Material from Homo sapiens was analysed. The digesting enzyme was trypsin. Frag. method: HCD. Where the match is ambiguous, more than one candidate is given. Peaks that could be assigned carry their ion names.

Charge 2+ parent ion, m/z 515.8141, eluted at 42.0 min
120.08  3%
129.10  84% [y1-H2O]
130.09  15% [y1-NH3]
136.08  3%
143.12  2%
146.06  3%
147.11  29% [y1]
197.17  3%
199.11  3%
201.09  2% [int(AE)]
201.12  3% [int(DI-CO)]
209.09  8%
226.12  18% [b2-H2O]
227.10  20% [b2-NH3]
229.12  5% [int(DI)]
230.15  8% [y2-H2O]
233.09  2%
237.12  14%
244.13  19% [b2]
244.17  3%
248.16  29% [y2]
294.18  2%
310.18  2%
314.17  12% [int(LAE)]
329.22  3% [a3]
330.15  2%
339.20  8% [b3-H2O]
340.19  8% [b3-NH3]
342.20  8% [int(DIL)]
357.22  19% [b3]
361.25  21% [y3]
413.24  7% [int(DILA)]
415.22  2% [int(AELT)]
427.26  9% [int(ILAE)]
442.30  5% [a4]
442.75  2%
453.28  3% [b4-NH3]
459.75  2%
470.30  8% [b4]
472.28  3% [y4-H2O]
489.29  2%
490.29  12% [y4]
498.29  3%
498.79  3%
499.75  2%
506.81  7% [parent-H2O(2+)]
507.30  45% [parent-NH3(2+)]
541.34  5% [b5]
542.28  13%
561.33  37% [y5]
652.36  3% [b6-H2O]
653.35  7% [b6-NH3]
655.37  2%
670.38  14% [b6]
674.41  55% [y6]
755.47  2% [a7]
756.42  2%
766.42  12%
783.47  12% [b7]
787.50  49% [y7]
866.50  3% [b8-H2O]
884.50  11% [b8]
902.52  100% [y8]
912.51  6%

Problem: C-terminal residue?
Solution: K = lysine.

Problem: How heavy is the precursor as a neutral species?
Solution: 1029.614 Da. Working: subtract the proton mass 1.00728 from the m/z, then multiply by 2.

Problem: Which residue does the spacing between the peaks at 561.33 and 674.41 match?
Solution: The spacing comes out at 113.08. That corresponds to leucine or isoleucine (L/I), residue mass 113.08.

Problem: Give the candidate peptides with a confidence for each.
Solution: KDILAELTK [high, 99%]

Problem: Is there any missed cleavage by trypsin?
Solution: The enzyme failed to cut after K1, giving a count of 1.

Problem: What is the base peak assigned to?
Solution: That peak, m/z 902.52, is y8: the last 8 residues (DILAELTK), charge 1+.

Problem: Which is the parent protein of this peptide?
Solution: E3 ubiquitin-protein ligase RNF123 (RNF123, Q5XPI4), residues 798 to 806.